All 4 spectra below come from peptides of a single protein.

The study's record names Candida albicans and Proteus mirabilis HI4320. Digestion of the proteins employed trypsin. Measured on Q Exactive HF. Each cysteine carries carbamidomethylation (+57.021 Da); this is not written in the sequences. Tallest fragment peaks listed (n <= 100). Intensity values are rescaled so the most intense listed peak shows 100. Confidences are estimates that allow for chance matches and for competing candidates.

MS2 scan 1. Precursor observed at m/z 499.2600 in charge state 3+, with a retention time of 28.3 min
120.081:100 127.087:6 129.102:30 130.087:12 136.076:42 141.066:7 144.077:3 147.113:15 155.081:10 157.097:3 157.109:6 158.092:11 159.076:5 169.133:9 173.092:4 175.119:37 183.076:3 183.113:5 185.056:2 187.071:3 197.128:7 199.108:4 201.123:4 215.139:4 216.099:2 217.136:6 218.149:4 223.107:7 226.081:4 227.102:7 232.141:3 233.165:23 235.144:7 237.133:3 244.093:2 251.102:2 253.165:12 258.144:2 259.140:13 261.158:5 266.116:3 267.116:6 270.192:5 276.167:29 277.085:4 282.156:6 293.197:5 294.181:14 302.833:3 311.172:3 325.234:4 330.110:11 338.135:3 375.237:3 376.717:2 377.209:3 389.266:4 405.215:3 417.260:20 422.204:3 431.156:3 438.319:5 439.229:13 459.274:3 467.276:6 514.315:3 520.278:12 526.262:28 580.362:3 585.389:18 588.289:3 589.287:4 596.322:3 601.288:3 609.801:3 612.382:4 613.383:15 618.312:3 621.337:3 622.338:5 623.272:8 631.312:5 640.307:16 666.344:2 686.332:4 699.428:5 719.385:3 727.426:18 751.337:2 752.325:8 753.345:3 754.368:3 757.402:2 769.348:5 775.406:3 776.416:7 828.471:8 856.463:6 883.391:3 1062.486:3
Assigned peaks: 175.12 [y1 +R]; 276.17 [y2 +T]; 439.23 [y3 +Y]; 526.26 [y4 +S]; 640.31 [y5 +N]; 769.35 [y6 +E]; 883.39 [y7 +N]; 618.31 [y10²⁺ +RPV]; 261.16 [b2 +FI]; 417.26 [b3 +R]; 514.32 [b4 +P]; 613.38 [b5 +V]; 727.43 [b6 +N]; 856.46 [b7 +E]; 157.11 [y1-H2O]; 158.09 [y1-NH3]; 259.14 [y2-NH3]; 422.20 [y3-NH3]; 623.27 [y5-NH3]; 751.34 [y6-H2O]; 752.33 [y6-NH3]; 1062.49 [y9-NH3]; 609.80 [y10-NH3²⁺]; 666.34 [y11-NH3²⁺]; 233.17 [a2]; 389.27 [a3]; 585.39 [a5]; 699.43 [a6]; 828.47 [a7]; 169.13 [int. PV-CO]; 197.13 [int. PV]; 216.10 [int. NE-CO]; 223.11 [int. SY-CO]; 226.08 [int. NE-H2O]; 244.09 [int. NE]; 251.10 [int. SY]; 270.19 [int. IR]; 311.17 [int. PVN]; 467.28 [int. RPVN]; 120.08 [imm. F]; 136.08 [imm. Y]
Peptide call: FIRPVNENSYTR
Conf.: 0.99

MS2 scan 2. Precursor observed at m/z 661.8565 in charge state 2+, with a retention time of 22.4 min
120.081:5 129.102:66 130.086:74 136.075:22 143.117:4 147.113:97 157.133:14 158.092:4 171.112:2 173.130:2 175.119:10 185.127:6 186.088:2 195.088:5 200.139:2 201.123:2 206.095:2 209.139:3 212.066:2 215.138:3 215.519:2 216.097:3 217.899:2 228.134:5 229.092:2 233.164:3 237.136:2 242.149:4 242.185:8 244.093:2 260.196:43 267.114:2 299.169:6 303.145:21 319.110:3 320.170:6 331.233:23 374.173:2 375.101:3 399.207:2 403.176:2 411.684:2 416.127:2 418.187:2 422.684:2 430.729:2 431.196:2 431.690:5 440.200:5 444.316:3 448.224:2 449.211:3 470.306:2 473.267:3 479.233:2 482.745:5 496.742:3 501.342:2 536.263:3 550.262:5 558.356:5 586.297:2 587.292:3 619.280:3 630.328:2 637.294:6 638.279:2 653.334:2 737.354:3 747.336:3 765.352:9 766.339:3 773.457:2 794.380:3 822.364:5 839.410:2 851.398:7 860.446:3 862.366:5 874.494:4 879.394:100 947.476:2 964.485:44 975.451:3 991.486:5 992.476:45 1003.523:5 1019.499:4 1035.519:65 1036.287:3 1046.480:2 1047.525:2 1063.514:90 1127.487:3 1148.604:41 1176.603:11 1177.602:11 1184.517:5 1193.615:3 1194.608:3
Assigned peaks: 147.11 [y1 +K]; 260.20 [y2 +I]; 331.23 [y3 +A]; 444.32 [y4 +L]; 501.34 [y5 +G]; 558.36 [y6 +G]; 773.46 [y8 +SQ]; 874.49 [y9 +T]; 1003.52 [y10 +E]; 320.17 [b2 +YR]; 449.21 [b3 +E]; 550.26 [b4 +T]; 637.29 [b5 +S]; 765.35 [b6 +Q]; 822.36 [b7 +G]; 411.68 [b7²⁺]; 879.39 [b8 +G]; 440.20 [b8²⁺]; 992.48 [b9 +L]; 496.74 [b9²⁺]; 1063.51 [b10 +A]; 1176.60 [b11 +I]; 129.10 [y1-H2O]; 130.09 [y1-NH3]; 242.19 [y2-H2O]; 303.15 [b2-NH3]; 431.20 [b3-H2O]; 619.28 [b5-H2O]; 747.34 [b6-H2O]; 374.17 [b6-H2O²⁺]; 403.18 [b7-NH3²⁺]; 862.37 [b8-NH3]; 431.69 [b8-NH3²⁺]; 975.45 [b9-NH3]; 1046.48 [b10-NH3]; 737.35 [a6]; 794.38 [a7]; 851.40 [a8]; 964.49 [a9]; 1035.52 [a10]; 1148.60 [a11]; 653.33 [precursor-NH3²⁺]; 143.12 [int. GL-CO]; 157.13 [int. LA-CO]; 158.09 [int. QG-CO]; 171.11 [int. GL]; 185.13 [int. LA]; 186.09 [int. QG]; 216.10 [int. SQ]; 228.13 [int. GGL]; 242.15 [int. GLA]; 299.17 [int. GGLA]; 136.08 [imm. Y]; 1177.60 [b11+i]
Peptide call: YRETSQGGLAIK
Conf.: 0.99

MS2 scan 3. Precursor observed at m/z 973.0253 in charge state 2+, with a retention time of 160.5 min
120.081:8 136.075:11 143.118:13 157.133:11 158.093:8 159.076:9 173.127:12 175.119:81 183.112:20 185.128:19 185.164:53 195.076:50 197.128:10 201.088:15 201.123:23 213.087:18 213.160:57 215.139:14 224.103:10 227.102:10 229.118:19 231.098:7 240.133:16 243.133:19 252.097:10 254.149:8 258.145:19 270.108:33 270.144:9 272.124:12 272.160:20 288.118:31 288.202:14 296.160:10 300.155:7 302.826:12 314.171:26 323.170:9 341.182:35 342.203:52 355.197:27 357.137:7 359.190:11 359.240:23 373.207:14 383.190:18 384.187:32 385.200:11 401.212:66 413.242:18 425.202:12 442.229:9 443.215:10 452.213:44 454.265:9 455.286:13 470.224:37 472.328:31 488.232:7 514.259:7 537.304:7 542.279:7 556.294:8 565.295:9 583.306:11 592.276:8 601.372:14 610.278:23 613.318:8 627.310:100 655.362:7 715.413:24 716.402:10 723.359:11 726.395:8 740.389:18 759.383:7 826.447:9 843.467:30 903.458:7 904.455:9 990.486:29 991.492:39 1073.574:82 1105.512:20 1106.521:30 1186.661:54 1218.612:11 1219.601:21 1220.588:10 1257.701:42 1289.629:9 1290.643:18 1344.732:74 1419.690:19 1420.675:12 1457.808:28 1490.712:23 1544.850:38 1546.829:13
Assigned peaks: 175.12 [y1 +R]; 288.20 [y2 +L]; 359.24 [y3 +A]; 472.33 [y4 +L]; 601.37 [y5 +E]; 715.41 [y6 +N]; 843.47 [y7 +Q]; 1073.57 [y9 +VM]; 1186.66 [y10 +L]; 1257.70 [y11 +A]; 1344.73 [y12 +S]; 1457.81 [y13 +L]; 1544.85 [y14 +S]; 231.10 [b2 +ET]; 288.12 [b3 +G]; 488.23 [b5 +LS]; 759.38 [b8 +LSA]; 158.09 [y1-NH3]; 826.45 [y7-NH3]; 213.09 [b2-H2O]; 270.11 [b3-H2O]; 383.19 [b4-H2O]; 470.22 [b5-H2O]; 583.31 [b6-H2O]; 240.13 [int. GLS-H2O]; 254.15 [int. TGL-H2O]; 258.15 [int. GLS]; 272.16 [int. TGL]; 296.16 [int. ELA-H2O]; 314.17 [int. ELA]; 359.19 [int. TGLS]
Peptide call: ETGLSLSALVMQNELALR
Conf.: 0.99
Probably co-isolated: IVELAEALDSYIPEPER (2+, m/z 972.50): 213.16 [b2]; 342.20 [b3]; 401.21 [y3]; 455.29 [b4]; 627.31 [y5]; 655.36 [b6]; 740.39 [y6]; 903.46 [y7]; 990.49 [y8]; 1105.51 [y9]; 1289.63 [y11]

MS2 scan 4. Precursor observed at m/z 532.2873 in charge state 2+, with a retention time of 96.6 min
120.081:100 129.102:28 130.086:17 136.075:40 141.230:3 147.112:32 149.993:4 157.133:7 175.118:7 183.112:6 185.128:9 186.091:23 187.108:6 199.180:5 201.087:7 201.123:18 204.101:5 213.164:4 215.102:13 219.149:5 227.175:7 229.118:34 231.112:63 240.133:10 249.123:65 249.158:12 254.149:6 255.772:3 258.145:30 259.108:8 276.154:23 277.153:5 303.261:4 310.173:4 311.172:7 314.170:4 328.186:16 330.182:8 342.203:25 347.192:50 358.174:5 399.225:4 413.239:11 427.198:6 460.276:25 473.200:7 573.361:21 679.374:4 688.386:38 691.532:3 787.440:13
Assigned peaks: 147.11 [y1 +K]; 276.15 [y2 +E]; 347.19 [y3 +A]; 460.28 [y4 +L]; 573.36 [y5 +L]; 688.39 [y6 +D]; 129.10 [y1-H2O]; 130.09 [y1-NH3]; 258.15 [y2-H2O]; 259.11 [b2-H2O]; 358.17 [b3-H2O]; 473.20 [b4-H2O]; 249.12 [a2]; 157.13 [int. LA-CO]; 185.13 [int. LA]; 187.11 [int. VD-CO]; 199.18 [int. LL-CO]; 201.09 [int. AE]; 201.12 [int. DL-CO]; 215.10 [int. VD]; 227.18 [int. LL]; 229.12 [int. DL]; 314.17 [int. LAE]; 328.19 [int. VDL]; 342.20 [int. DLL]; 413.24 [int. DLLA]; 120.08 [imm. F]
Peptide call: EFVDLLAEK
Conf.: 0.99

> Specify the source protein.
L-serine dehydratase (sdaB, B4ET10, Proteus mirabilis).

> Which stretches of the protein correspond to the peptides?
EFVDLLAEK (28-36), ETGLSLSALVMQNELALR (183-200), FIRPVNENSYTR (303-314), YRETSQGGLAIK (439-450).

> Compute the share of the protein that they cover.
Sequence coverage is 11% (51 of 454 residues).